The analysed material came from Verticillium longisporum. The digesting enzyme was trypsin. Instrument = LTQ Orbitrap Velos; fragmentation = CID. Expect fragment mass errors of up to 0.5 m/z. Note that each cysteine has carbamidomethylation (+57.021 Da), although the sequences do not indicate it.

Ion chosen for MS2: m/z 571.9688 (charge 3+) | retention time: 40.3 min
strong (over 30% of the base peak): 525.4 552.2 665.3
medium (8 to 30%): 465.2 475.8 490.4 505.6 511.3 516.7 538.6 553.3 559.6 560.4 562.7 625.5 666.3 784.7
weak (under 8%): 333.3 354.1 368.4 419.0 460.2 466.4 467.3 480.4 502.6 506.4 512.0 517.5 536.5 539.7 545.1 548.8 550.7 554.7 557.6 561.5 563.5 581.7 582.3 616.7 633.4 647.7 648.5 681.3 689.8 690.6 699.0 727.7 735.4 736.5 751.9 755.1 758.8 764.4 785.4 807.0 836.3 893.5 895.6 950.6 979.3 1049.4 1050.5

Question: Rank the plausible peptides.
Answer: GEVNHVVTNVISFGNK (very high, 99%)

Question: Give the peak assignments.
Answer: 465.2 is y4+, 475.8 is b9++, 490.4 is y9++, 516.7 is b10-NH3++ or b10-H2O++, 525.4 is b10++, 552.2 is y5+, 553.3 is y5+ M+1, 625.5 is b12++, 665.3 is y6+, 666.3 is y6+ M+1, 735.4 is b7+, 736.5 is b7+ M+1, 784.7 is b15++, 836.3 is b8+

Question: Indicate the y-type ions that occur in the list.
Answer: y4, y5, y6 and y9.

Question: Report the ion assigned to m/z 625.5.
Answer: The signal at m/z 625.5 is annotated b12++: the first 12 residues (GEVNHVVTNVIS), charge 2+.